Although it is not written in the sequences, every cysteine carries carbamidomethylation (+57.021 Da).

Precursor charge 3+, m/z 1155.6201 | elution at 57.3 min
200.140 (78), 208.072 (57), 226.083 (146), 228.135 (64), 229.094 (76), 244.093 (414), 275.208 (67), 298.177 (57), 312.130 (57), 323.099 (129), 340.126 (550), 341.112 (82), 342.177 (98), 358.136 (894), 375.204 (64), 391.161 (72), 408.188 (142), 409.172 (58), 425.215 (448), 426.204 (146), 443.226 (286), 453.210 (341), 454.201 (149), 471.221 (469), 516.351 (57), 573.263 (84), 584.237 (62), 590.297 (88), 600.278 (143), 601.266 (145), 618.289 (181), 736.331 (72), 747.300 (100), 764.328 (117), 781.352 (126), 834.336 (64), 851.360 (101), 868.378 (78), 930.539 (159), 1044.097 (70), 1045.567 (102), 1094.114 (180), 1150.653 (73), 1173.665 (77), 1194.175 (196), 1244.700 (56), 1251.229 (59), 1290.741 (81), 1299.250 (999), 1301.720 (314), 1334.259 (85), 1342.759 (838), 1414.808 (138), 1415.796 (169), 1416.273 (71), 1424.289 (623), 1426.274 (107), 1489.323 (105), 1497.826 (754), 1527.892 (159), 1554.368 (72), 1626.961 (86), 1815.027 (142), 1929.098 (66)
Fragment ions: y2 +KK (275.208) | y4 +QI (516.351) | y8 (930.539) | y9 +D (1045.567) | y10 +K (1173.665) | y11 +A (1244.700) | y12 +G (1301.720) | y13 +L (1414.808) | y14 +L (1527.892) | y15 +V (1626.961) | y17 +GM (1815.027) | y21++ (1094.114) | y22++ +I (1150.653) | y23++ +S (1194.175) | y25++ +PI (1299.250) | y26++ +S (1342.759) | y27++ +Y (1424.289) | y28++ +F (1497.826) | y29++ +I (1554.368) | b2 +EN (244.093) | b3 +N (358.136) | b4 +I (471.221) | b5 +F (618.289) | b6 +Y (781.352) | b7 +S (868.378) | y28-NH3++ (1489.323) | b2-H2O (226.083) | b3-H2O (340.126) | b3-NH3 (341.112) | b4-H2O (453.210) | b5-H2O (600.278) | b5-NH3 (601.266) | b6-NH3 (764.328) | b7-NH3 (851.360) | a4 (443.226) | a5 (590.297) | internal AK (200.140) | internal NI (228.135) | internal NN (229.094) | internal SPI (298.177) | internal NNI (342.177) | internal NIF (375.204)
Candidate: ENNIFYSPISITSALGMVLLGAKDNTAQQIKK [99%]
Mods: none
Molecular formula: C154H254N40O48S
Calculated mass: 3463.8385 Da
Precursor mass error: -0.0 ppm
Share of listed intensity explained: 81%
Bond coverage: 20 of 31
Protein match: Serpin B3 (SERPINB3, P29508)
Location: 24-55

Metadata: Species: Homo sapiens. Peptides were produced with trypsin as the protease. The technique used to fragment the peptides was HCD.